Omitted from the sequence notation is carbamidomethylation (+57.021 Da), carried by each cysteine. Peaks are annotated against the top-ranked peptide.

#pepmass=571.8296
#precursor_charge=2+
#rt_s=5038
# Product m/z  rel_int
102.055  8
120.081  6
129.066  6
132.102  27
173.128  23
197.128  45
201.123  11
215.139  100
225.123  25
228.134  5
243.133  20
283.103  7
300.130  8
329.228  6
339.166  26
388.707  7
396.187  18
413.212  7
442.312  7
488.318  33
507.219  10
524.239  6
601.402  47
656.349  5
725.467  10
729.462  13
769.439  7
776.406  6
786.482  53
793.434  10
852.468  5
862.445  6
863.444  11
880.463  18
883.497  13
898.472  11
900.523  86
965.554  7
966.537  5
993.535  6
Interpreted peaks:
132.10	y1 +L
488.32	y4 +RSI
601.40	y5 +L
729.46	y6 +Q
786.48	y7 +G
900.52	y8 +N
243.13	b2 +EL
898.47	b8
883.50	y8-NH3
225.12	b2-H2O
339.17	b3-H2O
396.19	b4-H2O
793.43	b7-H2O
880.46	b8-H2O
102.06	a1
215.14	a2
173.13	SI-CO internal
201.12	SI internal
228.13	LN internal
300.13	NGQ internal
413.21	LNGQ internal
Proposed peptides:
- ELNGQLRSIL (firm)
Modified residues: none | Calculated monoisotopic mass: 1141.6455 Da | Error: -0.8 ppm | Matched intensity: 77% | Bond coverage: 7 of 9 | Source protein: Pyruvate carboxylase, mitochondrial (PC, P11498) | Species: Homo sapiens | Stretches of unproven order: E1-L2, R7-S8

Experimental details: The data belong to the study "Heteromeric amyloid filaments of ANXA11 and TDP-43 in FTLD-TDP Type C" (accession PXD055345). Species of origin: Homo sapiens. Recorded for this sample: material: prefrontal cortex, sarkosyl-insoluble filament extract; clinical group: FTLD-TDP type C; extract: sarkosyl-insoluble, chymotrypsin digest; fraction: 4. The proteins were cleaved with chymotrypsin. Acquisition: HCD on Q Exactive Plus.